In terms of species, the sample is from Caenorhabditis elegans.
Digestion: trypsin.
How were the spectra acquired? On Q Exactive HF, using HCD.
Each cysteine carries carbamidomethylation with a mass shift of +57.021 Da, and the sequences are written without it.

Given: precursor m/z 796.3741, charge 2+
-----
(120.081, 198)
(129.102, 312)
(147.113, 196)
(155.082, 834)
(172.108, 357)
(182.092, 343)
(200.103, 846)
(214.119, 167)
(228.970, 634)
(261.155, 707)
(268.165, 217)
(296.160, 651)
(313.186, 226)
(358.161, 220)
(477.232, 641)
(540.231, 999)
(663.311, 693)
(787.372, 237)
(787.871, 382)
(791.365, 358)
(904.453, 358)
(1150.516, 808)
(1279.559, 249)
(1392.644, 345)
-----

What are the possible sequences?
QALEDMIQWSENK (prob. 0.99)

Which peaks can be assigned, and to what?
129.102 y1-H2O+ | 147.113 y1+ | 172.108 a2+ | 182.092 b2-H2O+ | 200.103 b2+ | 261.155 y2+ | 296.160 b3-NH3+ | 313.186 b3+ | 358.161 internal LED | 477.232 y4+ | 540.231 b5-NH3+ | 663.311 y5+ | 787.372 prec-H2O++ | 787.871 prec-H2O++ iso1 | 791.365 y6+ | 904.453 y7+ | 1150.516 y9+ | 1279.559 y10+ | 1392.644 y11+

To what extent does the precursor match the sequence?
Error in ppm: -0.7 (calculated m/z 796.3747).